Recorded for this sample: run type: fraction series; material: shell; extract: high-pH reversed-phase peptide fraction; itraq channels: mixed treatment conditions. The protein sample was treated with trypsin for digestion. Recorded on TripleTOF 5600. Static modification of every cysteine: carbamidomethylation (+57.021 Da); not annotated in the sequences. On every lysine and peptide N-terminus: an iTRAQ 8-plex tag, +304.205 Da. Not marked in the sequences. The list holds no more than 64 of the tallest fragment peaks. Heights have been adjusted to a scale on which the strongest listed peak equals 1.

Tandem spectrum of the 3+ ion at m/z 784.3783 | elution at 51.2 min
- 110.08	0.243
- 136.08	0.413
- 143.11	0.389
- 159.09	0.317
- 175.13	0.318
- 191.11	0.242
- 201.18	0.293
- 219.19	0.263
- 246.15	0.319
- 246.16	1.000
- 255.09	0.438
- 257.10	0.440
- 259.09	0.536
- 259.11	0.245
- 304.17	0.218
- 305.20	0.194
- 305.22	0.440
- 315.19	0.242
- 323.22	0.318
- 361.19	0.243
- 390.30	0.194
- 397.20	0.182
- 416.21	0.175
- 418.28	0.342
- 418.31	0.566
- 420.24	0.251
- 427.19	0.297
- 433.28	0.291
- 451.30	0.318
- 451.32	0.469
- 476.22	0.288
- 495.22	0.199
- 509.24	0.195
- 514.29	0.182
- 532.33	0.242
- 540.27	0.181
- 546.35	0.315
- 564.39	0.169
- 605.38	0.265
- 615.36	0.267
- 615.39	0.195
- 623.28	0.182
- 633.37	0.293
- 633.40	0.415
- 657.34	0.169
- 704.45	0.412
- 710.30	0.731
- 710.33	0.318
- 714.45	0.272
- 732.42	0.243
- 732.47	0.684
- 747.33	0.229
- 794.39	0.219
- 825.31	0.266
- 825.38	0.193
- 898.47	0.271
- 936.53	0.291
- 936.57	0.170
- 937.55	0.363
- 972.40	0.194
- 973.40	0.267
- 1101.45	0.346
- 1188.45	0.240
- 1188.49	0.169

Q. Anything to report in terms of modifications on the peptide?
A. The answer is no.

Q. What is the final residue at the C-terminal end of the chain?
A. Arginine [R].

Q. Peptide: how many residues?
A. It contains 18 residues.

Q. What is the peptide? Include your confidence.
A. LQSVFGLNSEFDSFDDAR
P(correct): 0.98

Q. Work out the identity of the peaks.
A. 246.15 y2, 361.19 y3, 476.22 y4, 623.28 y5, 710.30 y6, 972.40 y8, 1101.45 y9, 1188.49 y10, 546.35 b2, 633.40 b3, 714.45 b4-18, 390.30 a1, 605.38 a3, 304.17 int VFG

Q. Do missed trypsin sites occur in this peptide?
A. The peptide contains none.

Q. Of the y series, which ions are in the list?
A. y2, y3, y4, y5, y6, y8, y9 and y10.

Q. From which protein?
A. Lipoxygenase (Ahy_A09g045487, A0A445BMH5), residues 300 to 317; the same sequence is also encoded elsewhere (other genes: 3).

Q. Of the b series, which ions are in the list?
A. b2 and b3.